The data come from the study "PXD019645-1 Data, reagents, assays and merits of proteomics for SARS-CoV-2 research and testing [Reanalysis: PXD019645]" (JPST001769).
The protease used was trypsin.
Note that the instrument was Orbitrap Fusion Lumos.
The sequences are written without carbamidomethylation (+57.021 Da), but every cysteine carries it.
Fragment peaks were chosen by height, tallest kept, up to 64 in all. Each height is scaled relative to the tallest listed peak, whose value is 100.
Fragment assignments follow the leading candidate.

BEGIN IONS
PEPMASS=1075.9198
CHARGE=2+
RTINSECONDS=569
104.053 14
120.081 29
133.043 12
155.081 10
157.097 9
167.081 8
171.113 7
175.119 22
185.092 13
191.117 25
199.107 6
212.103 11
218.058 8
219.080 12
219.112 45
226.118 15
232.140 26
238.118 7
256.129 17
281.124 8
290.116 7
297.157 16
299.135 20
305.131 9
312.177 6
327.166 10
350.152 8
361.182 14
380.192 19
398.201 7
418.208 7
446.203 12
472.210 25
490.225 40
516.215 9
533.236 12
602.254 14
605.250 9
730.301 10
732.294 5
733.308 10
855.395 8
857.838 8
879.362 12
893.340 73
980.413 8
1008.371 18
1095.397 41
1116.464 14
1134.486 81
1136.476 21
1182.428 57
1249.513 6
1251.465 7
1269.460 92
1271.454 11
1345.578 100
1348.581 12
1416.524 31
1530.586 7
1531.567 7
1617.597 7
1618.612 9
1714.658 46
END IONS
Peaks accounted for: 175.12 = y1 +R, 232.14 = y2 +G, 361.18 = y3 +E, 490.23 = y4 +E, 605.25 = y5 +D, 733.31 = y6 +Q, 893.34 = y7 +C, 1008.37 = y8 +D, 1095.40 = y9 +S, 1182.43 = y10 +S, 1269.46 = y11 +S, 1416.52 = y12 +F, 1530.59 = y13 +N, 1617.60 = y14 +S, 1714.66 = y15 +P, 857.84 = y15^2+, 219.11 = b2 +FA, 350.15 = b3 +M, 472.21 = y4-H2O, 191.12 = a2, 157.10 = int. SP-CO, 167.08 = int. SP-H2O, 185.09 = int. SP, 219.08 = int. MS, 281.12 = int. PSN-H2O, 290.12 = int. AMS, 299.14 = int. PSN, 446.20 = int. PSNF, 533.24 = int. PSNFS, 104.05 = imm(M), 120.08 = imm(F), 133.04 = imm(C(cam)), 1618.61 = y14 M+1
Best candidate: FAMSPSNFSSSDCQDEEGR
Certainty: confident, 99%
Matched intensity: 62%
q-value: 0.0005
Precursor neutral mass: 2149.825 Da
Order not fixed by the main ion series: F1-A2